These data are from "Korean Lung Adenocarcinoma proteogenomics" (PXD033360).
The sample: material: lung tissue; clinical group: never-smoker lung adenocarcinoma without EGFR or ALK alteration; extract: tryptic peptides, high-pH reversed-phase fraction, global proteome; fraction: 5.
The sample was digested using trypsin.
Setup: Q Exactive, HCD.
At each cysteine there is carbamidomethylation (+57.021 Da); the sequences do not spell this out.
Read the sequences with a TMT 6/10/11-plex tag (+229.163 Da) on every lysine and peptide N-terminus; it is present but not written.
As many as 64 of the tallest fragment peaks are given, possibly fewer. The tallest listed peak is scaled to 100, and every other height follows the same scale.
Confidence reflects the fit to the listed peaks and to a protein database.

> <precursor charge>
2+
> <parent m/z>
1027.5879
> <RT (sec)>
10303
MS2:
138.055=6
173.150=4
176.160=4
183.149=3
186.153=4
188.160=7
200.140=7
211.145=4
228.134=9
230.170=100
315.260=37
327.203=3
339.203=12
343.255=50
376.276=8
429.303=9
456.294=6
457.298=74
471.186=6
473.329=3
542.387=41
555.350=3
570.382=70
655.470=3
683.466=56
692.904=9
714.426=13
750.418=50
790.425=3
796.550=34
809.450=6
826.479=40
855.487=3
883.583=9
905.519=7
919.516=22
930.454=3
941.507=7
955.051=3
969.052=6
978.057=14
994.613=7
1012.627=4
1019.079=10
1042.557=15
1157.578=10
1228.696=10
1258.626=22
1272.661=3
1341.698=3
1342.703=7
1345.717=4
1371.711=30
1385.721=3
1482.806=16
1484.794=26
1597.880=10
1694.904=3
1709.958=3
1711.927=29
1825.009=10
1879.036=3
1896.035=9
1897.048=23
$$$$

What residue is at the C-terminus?
V = valine.

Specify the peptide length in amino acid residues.
Number of residues: 16.

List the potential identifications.
- INIILSETDRDPLQVV, 99%

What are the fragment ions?
183.149 -> internal-PL-CO; 200.140 -> internal-NI-CO; 211.145 -> internal-PL; 228.134 -> internal-NI; 230.170 -> cleaved tag; 315.260 -> a1; 327.203 -> y3-H2O; 339.203 -> internal-PLQ; 343.255 -> b1; 429.303 -> a2; 457.298 -> b2; 542.387 -> a3; 555.350 -> y5; 570.382 -> b3; 655.470 -> a4; 683.466 -> b4; 692.904 -> b10^2; 750.418 -> b11^2; 790.425 -> b12-NH3^2; 796.550 -> b5; 809.450 -> y7-NH3; 826.479 -> y7; 855.487 -> b13^2; 883.583 -> b6; 919.516 -> b14^2; 941.507 -> y8; 969.052 -> b15^2; 994.613 -> b7-H2O; 1012.627 -> b7; 1019.079 -> parent-NH3^2; 1042.557 -> y9; 1228.696 -> b9; 1258.626 -> y11; 1371.711 -> y12; 1482.806 -> b11-NH3; 1484.794 -> y13; 1597.880 -> y14; 1694.904 -> y15-NH3; 1709.958 -> b13; 1711.927 -> y15

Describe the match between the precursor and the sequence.
Computed m/z 1027.5884, giving -0.5 ppm error.

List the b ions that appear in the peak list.
b1, b2, b3, b4, b5, b6, b7, b9, b10, b11, b13, b14 and b15.

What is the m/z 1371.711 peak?
The peak at m/z 1371.711 is assigned to y12, which represents the last 12 residues (LSETDRDPLQVV), charge 1+.

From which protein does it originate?
NIF3-like protein 1 (NIF3L1, Q9GZT8), residues 362 to 377.